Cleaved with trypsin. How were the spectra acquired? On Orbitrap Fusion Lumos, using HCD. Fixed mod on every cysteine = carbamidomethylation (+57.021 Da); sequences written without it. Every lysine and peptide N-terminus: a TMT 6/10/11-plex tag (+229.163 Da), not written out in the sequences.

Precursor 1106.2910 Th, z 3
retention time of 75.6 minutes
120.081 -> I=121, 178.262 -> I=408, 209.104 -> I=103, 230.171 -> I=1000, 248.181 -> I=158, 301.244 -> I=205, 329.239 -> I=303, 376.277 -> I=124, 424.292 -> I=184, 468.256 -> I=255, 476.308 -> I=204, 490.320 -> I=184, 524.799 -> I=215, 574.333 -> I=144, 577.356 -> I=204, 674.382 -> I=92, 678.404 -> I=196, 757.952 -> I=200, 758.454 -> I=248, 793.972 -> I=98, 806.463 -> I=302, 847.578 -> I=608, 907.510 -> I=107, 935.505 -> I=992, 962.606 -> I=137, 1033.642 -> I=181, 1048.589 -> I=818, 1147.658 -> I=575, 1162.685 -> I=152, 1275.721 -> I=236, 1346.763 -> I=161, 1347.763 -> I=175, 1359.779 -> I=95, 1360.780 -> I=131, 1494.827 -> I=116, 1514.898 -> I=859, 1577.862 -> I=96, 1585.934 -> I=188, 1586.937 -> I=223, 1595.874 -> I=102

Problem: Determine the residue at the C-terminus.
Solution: K, that is, lysine.

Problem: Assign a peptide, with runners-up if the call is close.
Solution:
- VFTTQELVQAFTHAPAALEADKGGK [confident, 99%]

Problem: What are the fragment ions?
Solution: [(120.081, "immonium F"), (209.104, "internal HA"), (230.171, "tag ion"), (301.244, "a1"), (329.239, "b1"), (376.277, "y1"), (424.292, "y4^2+"), (476.308, "b2"), (490.320, "y3"), (577.356, "b3"), (678.404, "b4"), (757.952, "y11^2+"), (758.454, "y11^2+ isotope"), (806.463, "b5"), (847.578, "y4"), (907.510, "a6"), (935.505, "b6"), (962.606, "y5"), (1033.642, "y6"), (1048.589, "b7"), (1147.658, "b8"), (1162.685, "y7"), (1275.721, "b9"), (1346.763, "b10"), (1347.763, "b10 isotope"), (1494.827, "y24^2+"), (1514.898, "y11"), (1585.934, "y12"), (1586.937, "y12 isotope")]